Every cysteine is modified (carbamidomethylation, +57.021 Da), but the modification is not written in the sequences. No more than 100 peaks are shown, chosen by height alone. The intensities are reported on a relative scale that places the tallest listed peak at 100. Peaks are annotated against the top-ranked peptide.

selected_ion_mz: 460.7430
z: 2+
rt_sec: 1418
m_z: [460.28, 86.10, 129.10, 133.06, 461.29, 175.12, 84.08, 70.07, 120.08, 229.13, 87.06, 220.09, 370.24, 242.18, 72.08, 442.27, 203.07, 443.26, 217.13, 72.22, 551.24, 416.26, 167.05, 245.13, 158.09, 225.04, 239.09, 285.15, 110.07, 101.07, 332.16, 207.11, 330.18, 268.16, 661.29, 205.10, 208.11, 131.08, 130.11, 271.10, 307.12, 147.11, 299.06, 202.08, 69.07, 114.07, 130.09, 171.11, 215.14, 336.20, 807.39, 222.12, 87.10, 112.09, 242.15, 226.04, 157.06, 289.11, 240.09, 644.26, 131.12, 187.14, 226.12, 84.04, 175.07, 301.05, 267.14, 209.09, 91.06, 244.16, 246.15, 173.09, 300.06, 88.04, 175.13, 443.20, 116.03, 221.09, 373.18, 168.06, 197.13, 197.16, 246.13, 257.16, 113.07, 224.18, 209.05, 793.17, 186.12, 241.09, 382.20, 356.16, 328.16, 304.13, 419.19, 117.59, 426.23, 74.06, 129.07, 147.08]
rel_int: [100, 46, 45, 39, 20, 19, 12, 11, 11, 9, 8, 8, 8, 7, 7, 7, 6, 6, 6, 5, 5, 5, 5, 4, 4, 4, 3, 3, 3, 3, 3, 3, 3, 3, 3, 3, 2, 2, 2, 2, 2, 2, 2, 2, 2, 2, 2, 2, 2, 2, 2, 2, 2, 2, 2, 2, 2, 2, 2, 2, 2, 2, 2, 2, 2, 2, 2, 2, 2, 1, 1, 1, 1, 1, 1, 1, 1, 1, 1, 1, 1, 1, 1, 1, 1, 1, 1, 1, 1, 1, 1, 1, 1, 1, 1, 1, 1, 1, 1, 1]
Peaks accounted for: 70.07 (Imm-P) | 84.04 (Imm-Q-NH3) | 84.08 (Imm-K-NH3) | 86.10 (Imm-L/I) | 87.06 (Imm-N) | 87.10 (Imm-L/I+i) | 101.07 (Imm-Q) | 116.03 (y(1)-NH3) | 120.08 (Imm-F) | 133.06 (y(1)) | 202.08 (y(2)-H2O) | 203.07 (y(2)-NH3) | 220.09 (y(2)) | 221.09 (y(2)+i) | 224.18 (b(2)-H2O) | 242.18 (b(2)) | 289.11 (y(3)-H2O) | 307.12 (y(3)) | 332.16 (internal PFS) | 370.24 (b(3)) | 373.18 (internal QPF) | 419.19 (internal PFSS) | 551.24 (y(5)) | 661.29 (y(6)-H2O) | 807.39 (y(7))
First choice: IKQPFSSN
Match confidence: 99%
Modifications: none
Precursor error: -5.3 ppm
Intensity explained: 35%
Bonds covered: 6 of 7
Protein: Iron-sulfur cluster carrier protein (mrp, A0A0K2GD16)
Protein positions: 283-290
Precursor neutral mass: 919.471 Da

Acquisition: Sample species: Nitrospira moscoviensis. Recorded for this sample: run type: fraction series; strain: M-1; genome: NZ_CP011801.1; material: cells; medium: NOB mineral salts medium with nitrite; setting: membrane bioreactor, steady state; extract: soluble protein fraction, high pH reversed-phase fractionated; fraction: high pH fraction 4. Proteolysis was carried out with trypsin. The measurements were made on Q Exactive.